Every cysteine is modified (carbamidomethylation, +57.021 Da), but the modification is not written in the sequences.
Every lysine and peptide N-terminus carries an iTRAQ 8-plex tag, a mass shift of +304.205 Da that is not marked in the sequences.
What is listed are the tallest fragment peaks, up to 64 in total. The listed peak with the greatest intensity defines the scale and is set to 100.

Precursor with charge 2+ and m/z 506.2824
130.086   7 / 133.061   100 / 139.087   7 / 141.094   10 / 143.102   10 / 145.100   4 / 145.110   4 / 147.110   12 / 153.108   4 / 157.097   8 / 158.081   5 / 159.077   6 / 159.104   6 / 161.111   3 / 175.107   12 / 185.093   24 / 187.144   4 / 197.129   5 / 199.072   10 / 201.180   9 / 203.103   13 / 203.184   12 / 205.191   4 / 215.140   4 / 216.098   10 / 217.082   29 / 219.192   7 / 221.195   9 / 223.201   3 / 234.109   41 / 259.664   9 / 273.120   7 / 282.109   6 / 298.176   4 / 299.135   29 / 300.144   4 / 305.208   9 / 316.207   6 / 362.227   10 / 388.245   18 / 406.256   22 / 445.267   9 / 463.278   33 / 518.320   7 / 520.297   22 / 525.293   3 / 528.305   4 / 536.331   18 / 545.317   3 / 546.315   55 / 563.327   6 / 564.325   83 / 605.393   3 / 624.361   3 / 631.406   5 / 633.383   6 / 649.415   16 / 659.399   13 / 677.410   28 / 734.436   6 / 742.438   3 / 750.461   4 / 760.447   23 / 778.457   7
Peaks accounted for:
133.061  y1+
159.077  GT internal
175.107  TT-CO internal
185.093  TT-H2O internal
187.144  TL-CO internal
197.129  TL-H2O internal
203.103  TT internal
215.140  TL internal
216.098  y2-H2O+
217.082  y2-NH3+
234.109  y2+
406.256  b1+
445.267  b2-H2O+
463.278  b2+
536.331  a3+
546.315  b3-H2O+
564.325  b3+
649.415  a4+
659.399  b4-H2O+
677.410  b4+
750.461  a5+
760.447  b5-H2O+
778.457  b5+
Suggested sequence: TGTLTTN
Conf.: firm, 99%
Could also be: none close
Calculated mass: 1010.5551 Da; Matched intensity: 65%; Bond coverage: 6 of 6; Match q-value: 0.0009; Measured neutral mass: 1010.550 Da; Specificity: one end was not made by the enzyme

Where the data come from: Sample source (organism): Sus scrofa domesticus. Recorded for this sample: run type: fraction series; strain: Duroc x Landrace x Large White crossbred; material: longissimus dorsi skeletal muscle; multiplexed diets: control (1.31% lysine), lysine deficiency (0.83% lysine), lysine rescue, pooled reference; fraction: 10. Proteins were digested with trypsin. These are HCD spectra acquired on Orbitrap Fusion.